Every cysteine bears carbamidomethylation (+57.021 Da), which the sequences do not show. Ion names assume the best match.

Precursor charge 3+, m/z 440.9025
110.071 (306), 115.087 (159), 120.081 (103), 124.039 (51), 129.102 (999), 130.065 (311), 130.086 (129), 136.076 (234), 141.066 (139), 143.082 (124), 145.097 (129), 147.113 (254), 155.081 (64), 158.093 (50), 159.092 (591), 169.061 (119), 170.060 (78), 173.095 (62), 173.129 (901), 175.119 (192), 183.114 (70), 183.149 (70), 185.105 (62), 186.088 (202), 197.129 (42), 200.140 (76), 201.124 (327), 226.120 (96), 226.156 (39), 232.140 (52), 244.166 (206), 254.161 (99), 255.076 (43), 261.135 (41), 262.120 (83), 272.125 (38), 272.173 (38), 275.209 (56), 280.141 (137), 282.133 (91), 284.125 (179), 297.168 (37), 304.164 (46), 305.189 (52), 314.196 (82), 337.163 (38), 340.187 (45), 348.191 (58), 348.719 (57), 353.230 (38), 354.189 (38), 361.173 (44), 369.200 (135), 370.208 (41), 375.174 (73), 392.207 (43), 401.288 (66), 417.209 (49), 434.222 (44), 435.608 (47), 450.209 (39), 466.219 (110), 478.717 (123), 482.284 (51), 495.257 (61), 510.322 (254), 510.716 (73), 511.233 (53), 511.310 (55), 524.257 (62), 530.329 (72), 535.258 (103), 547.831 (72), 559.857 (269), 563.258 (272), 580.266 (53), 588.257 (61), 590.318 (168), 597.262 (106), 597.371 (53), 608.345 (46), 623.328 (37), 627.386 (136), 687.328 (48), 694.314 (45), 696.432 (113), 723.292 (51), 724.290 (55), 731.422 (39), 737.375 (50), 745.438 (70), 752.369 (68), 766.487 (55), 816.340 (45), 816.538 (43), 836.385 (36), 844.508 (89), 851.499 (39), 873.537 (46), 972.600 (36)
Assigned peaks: 175.119 (y1 +R); 401.288 (y3 +II); 530.329 (y4 +E); 627.386 (y5 +P); 314.196 (y5++); 417.209 (b5); 580.266 (b6 +Y); 694.314 (b7 +N); 158.093 (y1-NH3); 305.189 (y5-H2O++); 226.120 (b3-NH3); 136.076 (Y immonium)
Match: KGGSSYNPEIIR, fairly confident, 90%
Modifications: none | Elemental formula: C57H93N17O19 | Intensity explained: 10% | Bond coverage: 6 of 11 | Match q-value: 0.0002 | Residues the ladder does not order: K1-S5

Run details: The sample was taken from Arabidopsis thaliana. Thylakoid proteins reduced (TCEP), alkylated (iodoacetamide), trypsin in-solution digest, C18 desalting; nano-LC (Ultimate 3000, PepMap C18) on Orbitrap Exploris 240 with a long acetonitrile gradient; 15N metabolic labelling for turnover. Experimental condition: strain: Col-0; genotype: wild type; treatment: 15N metabolic labelling. The proteins were cleaved with trypsin. Instrument and fragmentation method: Orbitrap Exploris 240, HCD.